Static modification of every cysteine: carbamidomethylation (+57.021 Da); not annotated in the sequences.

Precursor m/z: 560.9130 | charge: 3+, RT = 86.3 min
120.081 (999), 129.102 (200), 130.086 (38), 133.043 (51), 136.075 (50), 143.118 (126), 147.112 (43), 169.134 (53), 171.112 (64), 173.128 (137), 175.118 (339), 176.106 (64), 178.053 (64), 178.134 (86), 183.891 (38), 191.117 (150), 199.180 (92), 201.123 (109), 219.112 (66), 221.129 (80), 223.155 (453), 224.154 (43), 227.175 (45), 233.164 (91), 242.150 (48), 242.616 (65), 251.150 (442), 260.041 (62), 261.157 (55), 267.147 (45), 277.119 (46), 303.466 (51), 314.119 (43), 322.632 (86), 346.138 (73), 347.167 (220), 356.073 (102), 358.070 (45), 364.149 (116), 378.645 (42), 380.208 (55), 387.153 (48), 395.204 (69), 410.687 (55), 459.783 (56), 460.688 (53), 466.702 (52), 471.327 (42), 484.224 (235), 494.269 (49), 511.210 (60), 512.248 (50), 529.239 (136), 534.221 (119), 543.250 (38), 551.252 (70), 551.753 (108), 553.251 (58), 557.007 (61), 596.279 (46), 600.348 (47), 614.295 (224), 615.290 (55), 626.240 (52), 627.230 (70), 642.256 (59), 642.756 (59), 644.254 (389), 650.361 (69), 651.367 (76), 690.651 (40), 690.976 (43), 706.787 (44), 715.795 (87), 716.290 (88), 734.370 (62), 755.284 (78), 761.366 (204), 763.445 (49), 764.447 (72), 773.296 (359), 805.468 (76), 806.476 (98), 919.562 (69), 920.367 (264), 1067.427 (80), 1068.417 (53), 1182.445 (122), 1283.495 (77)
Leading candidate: HLFTDFFECHGDR - 99%
Share of listed intensity explained: 62%
Bond coverage: 10 of 12
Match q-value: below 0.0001
Protein: Acetyl-coenzyme A carboxylase carboxyl transferase subunit alpha (accA, A0ABM5LZV7)
Position in protein: 77-89
Taxon: Bacillus atrophaeus
Observed mass: 1679.717 Da
Identified fragments: 120.081 (immonium F), 223.155 (a2), 251.150 (b2), 644.254 (y5), 773.296 (y6), 175.118 (y1), 920.367 (y7), 484.224 (y4), 614.295 (b5), 347.167 (y3), 761.366 (b6), 1182.445 (y9), 534.221 (y8 2+), 364.149 (int FTD), 233.164 (int LF-CO), 716.290 (y11 2+ M+1), 715.795 (y11 2+), 322.632 (y5 2+), 1067.427 (y8), 755.284 (y6-H2O), 1283.495 (y10), 346.138 (int FTD-H2O), 627.230 (y5-NH3), 242.616 (y4 2+), 642.756 (y10 2+ M+1), 642.256 (y10 2+), 380.208 (b3-H2O), 261.157 (int LF), 460.688 (y7 2+), 626.240 (y5-H2O), 133.043 (immonium C(cam)), 387.153 (y6 2+), 277.119 (int FE), 596.279 (b5-H2O), 706.787 (y11-H2O 2+), 314.119 (y5-NH3 2+), 378.645 (y6-NH3 2+)

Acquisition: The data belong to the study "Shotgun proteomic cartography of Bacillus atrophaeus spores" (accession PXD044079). The sample material stems from Bacillus atrophaeus ATCC 9372. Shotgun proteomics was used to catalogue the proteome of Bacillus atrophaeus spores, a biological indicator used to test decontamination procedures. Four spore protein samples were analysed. Sample conditions: strain: ATCC 9372; material: spores; extract: SDS-PAGE single band, trypsin digest. For digestion, trypsin was used. MS used: Q Exactive HF.